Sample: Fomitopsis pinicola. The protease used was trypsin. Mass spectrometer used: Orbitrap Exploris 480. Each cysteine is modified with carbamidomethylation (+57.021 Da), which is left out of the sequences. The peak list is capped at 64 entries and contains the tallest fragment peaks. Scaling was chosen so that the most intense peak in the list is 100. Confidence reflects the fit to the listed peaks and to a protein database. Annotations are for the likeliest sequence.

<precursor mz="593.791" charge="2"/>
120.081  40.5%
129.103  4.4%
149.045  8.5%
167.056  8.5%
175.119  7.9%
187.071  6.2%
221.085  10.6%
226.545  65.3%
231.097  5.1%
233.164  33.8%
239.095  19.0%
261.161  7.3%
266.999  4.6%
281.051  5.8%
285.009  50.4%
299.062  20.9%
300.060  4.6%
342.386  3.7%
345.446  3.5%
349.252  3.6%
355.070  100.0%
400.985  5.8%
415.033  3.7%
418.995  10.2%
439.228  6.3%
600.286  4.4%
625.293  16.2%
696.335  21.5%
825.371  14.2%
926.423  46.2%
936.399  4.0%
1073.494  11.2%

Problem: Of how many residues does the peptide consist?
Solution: It contains 10 residues.

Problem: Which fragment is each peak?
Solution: {"175.119": "y(1) +R", "439.228": "y(3) +TY", "625.293": "y(5) +GE", "696.335": "y(6) +A", "825.371": "y(7) +E", "926.423": "y(8) +T", "1073.494": "y(9) +F", "261.161": "b(2) +IF", "233.164": "a(2)", "120.081": "imm(F)"}

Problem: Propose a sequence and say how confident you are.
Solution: IFTEAGETYR (confidence 99%)

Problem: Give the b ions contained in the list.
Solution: b2.

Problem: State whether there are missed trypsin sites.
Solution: Count: 0.

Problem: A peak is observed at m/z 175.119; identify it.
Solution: The ion y(1) accounts for m/z 175.119: the last residue (R), charge 1+.